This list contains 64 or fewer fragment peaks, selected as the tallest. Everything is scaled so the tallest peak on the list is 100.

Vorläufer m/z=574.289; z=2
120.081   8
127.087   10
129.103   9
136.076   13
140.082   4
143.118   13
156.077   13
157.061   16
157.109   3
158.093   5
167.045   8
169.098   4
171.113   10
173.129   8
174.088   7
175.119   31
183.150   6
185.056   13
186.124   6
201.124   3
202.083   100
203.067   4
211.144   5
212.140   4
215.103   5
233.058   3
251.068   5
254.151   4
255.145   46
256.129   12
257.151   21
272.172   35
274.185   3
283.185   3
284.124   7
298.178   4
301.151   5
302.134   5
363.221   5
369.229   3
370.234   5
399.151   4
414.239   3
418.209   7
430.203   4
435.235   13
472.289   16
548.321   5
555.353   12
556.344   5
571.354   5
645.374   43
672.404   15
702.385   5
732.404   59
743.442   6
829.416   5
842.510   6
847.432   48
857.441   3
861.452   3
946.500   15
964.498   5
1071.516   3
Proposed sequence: SNVDSPIYPR
Est. probability: 99%
Calculated mass: 1146.5669 Da
Share of listed intensity explained: 65%
Protein match: Outer membrane protein assembly factor (GCM10007049_14730, A0A918PU61)
Location: 652-661
Taxon: Echinicola pacifica
Annotation: 136.076 [Imm-Y], 157.109 [y1-18], 158.093 [y1-17], 174.088 [a2], 175.119 [y1], 183.150 [internal PI-28], 185.056 [b2-17], 202.083 [b2], 203.067 [internal DS], 211.144 [internal PI], 215.103 [internal VD], 255.145 [y2-17], 272.172 [y2], 284.124 [b3-17], 298.178 [internal SPI], 301.151 [b3], 302.134 [internal VDS], 399.151 [b4-17], 418.209 [y3-17], 435.235 [y3], 548.321 [y4], 645.374 [y5], 732.404 [y6], 829.416 [y7-18], 847.432 [y7], 946.500 [y8]

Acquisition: Proteins were subjected to digestion with trypsin.